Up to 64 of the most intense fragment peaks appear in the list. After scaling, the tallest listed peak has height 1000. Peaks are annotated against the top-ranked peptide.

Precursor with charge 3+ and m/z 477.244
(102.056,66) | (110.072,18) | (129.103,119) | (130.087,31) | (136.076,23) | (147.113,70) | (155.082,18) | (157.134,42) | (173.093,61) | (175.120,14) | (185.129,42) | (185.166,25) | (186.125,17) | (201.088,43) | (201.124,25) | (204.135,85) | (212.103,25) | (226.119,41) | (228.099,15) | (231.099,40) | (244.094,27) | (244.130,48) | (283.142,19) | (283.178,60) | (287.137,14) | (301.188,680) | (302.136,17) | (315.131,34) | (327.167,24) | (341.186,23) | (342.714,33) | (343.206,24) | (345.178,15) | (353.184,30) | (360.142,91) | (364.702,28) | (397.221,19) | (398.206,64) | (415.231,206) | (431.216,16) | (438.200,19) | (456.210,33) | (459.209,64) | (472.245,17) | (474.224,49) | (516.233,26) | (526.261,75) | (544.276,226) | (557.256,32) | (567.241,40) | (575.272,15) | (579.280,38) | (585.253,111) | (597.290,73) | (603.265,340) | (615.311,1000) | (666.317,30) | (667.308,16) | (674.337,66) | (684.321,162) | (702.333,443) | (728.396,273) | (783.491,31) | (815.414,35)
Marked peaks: 147.113: y1 +K | 204.135: y2 +G | 301.188: y3 +P | 415.231: y4 +N | 544.276: y5 +E | 615.311: y6 +A | 728.396: y7 +I | 364.702: y7++ | 244.130: b2 +DK | 345.178: b3 +T | 173.093: b3++ | 474.224: b4 +E | 603.265: b5 +E | 302.136: b5++ | 702.333: b6 +V | 815.414: b7 +I | 129.103: y1-H2O | 130.087: y1-NH3 | 186.125: y2-H2O | 283.178: y3-H2O | 397.221: y4-H2O | 398.206: y4-NH3 | 526.261: y5-H2O | 226.119: b2-H2O | 327.167: b3-H2O | 456.210: b4-H2O | 585.253: b5-H2O | 684.321: b6-H2O | 575.272: a5 | 674.337: a6 | 155.082: internal-PG | 157.134: internal-IA-CO | 185.129: internal-IA | 201.088: internal-AE | 212.103: internal-NP | 231.099: internal-TE | 244.094: internal-EN | 315.131: internal-AEN | 360.142: internal-TEE | 459.209: internal-TEEV | 102.056: imm. E
Top candidate: DKTEEVIAENPGK
Reliability: near certain, 99%
Could also be: n/a
Calculated mass: 1428.7096 Da
Bonds covered: 11 of 12
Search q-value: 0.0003
Precursor neutral mass: 1428.710 Da
Stretches of unproven order: D1-K2

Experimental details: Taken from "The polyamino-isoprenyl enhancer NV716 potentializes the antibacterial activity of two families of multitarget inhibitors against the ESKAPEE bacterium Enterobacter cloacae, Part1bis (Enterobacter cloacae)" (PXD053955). Source organism: Enterobacter cloacae. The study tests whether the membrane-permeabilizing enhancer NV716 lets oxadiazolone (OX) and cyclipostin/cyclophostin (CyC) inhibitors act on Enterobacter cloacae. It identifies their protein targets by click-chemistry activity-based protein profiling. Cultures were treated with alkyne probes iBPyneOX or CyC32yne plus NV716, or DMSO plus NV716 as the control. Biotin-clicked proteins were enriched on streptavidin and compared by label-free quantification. Sample details: strain: ATCC 23355; material: cell lysate; extract: streptavidin enrichment of click-labelled proteins. Cleaved with trypsin. The instrument in this experiment was Q Exactive Plus. These are deconvoluted peaks, so an ion of higher charge, the precursor included, can appear at its 1+ m/z.